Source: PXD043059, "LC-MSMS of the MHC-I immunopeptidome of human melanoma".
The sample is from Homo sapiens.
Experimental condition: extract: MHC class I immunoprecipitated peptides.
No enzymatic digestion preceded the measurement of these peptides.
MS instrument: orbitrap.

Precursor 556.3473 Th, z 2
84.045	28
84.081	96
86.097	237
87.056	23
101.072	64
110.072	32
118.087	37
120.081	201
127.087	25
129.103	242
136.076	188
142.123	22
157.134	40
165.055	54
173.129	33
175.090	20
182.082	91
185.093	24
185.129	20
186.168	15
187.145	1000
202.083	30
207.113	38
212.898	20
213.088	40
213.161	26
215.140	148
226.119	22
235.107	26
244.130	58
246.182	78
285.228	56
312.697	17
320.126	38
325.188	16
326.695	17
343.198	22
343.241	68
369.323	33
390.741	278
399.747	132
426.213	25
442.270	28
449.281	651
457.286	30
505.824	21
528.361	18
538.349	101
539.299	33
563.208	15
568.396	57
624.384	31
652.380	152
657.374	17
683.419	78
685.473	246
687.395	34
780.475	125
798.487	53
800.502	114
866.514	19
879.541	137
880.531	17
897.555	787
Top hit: TLPDGRIIKV
Confidence: very high
Molecular formula: C50H90N14O14
Precursor mass error: +3.6 ppm
Explained intensity: 61%
Measured neutral mass: 1110.680 Da
Peak assignments: 84.081 imm. K-17, 86.097 imm. L/I, 118.087 y1, 185.093 internal-PD-28, 187.145 a2, 213.088 internal-PD, 215.140 b2, 246.182 y2, 343.241 y6(2+), 426.213 internal-PDGR, 449.281 y8(2+), 505.824 y9(2+), 539.299 internal-PDGRI, 652.380 internal-PDGRII, 685.473 y6, 800.502 y7, 866.514 b8, 879.541 y8-18, 880.531 y8-17, 897.555 y8